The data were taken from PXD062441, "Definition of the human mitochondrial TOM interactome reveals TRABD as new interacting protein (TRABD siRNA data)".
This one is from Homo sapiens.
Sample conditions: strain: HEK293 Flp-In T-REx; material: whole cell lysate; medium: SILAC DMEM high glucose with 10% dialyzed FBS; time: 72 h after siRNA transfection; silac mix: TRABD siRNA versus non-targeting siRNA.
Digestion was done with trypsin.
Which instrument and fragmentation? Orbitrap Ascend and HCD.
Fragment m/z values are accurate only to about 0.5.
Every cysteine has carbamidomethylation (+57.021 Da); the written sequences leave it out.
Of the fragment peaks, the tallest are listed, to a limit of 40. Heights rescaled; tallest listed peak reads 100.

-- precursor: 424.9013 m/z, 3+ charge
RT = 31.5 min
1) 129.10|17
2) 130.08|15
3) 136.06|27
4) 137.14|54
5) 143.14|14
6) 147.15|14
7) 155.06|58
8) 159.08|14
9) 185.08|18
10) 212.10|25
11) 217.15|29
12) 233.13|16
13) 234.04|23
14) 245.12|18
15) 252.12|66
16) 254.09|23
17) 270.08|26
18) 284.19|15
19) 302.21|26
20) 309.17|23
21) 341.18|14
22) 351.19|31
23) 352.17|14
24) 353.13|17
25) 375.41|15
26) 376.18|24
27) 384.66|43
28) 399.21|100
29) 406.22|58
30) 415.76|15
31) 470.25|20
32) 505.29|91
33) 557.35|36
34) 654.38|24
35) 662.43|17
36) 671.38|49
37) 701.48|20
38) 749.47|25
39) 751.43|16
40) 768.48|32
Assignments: y1+ +K[+8.0142] 155.06, y2+ +F 302.21, y3+ +P 399.21, y4+ +A 470.25, y5+ +S 557.35, y6+ +N 671.38, y7+ +P 768.48, y7++ 384.66, b2+ +K[+8.0142]D 252.12, b4+ +PG 406.22, b5+ +V 505.29, y1-H2O+ 137.14, y2-H2O+ 284.19, y7-NH3+ 751.43, b2-H2O+ 234.04
Best match: K[+8.0142]DPGVPNSAPFK[+8.0142] (secure, 99%)
Modifications: a heavy SILAC label on K1 and a heavy SILAC label on K12
Formula: C45[13C]12H89N11[15N]4O17
Monoisotopic mass: 1271.6845 Da
Precursor mass error: -1.9 ppm
Protein match: Guanine nucleotide-binding protein-like 3 (GNL3, Q9BVP2)